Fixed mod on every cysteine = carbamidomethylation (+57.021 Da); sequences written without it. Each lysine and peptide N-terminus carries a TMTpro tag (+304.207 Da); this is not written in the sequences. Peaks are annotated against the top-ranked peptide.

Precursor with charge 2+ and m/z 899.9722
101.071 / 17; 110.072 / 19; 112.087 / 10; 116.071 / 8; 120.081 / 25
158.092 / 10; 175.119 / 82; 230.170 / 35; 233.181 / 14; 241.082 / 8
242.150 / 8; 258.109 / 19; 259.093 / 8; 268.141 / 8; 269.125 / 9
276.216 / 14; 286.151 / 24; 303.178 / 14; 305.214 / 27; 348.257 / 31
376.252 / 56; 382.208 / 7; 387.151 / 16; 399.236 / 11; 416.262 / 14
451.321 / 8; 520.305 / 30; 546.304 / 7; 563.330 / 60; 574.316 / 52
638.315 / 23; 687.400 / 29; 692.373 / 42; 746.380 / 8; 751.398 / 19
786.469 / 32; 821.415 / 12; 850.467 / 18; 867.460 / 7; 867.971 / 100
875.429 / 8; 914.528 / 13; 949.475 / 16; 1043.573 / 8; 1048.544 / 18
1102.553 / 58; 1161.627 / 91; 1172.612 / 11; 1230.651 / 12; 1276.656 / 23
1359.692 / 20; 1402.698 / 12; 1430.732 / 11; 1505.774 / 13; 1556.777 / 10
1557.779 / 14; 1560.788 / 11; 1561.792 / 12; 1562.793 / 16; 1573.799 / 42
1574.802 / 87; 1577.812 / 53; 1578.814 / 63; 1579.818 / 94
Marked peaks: {"175.119": "y1", "303.178": "y2", "416.262": "y3", "563.330": "y4", "692.373": "y5", "821.415": "y6", "949.475": "y7", "1048.544": "y8", "1161.627": "y9", "1276.656": "y10", "376.252": "b1", "638.315": "b3", "751.398": "b4", "850.467": "b5", "158.092": "y1-NH3", "286.151": "y2-NH3", "399.236": "y3-NH3", "546.304": "y4-NH3", "1359.692": "y11-CH4SO", "574.316": "b3-CH4SO", "687.400": "b4-CH4SO", "786.469": "b5-CH4SO", "914.528": "b6-CH4SO", "1043.573": "b7-CH4SO", "1172.612": "b8-CH4SO", "348.257": "a1", "867.971": "p-CH4SO^2+", "387.151": "internal-QEE", "101.071": "Imm-Q", "112.087": "Imm-R-NH3", "120.081": "Imm-F", "305.214": "intact tag"}
Call: AM(+15.99)DLVQEEFLQR
Reliability: 99%
Formula: C72[13C]7H128N18[15N]2O25S
Theoretical neutral mass: 1797.9256 Da
Backbone bonds with an ion: 11 of 11
Protein match: MYG1 exonuclease (MYG1, Q9HB07)

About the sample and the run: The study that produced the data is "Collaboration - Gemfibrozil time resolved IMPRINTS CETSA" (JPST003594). Source organism: Homo sapiens. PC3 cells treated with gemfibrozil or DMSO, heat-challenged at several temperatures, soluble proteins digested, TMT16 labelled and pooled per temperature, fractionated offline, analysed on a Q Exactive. Conditions of this sample: strain: PC3; fraction: 7. Enzymatic digestion was performed using trypsin. Instrument: Q Exactive; fragmentation: HCD.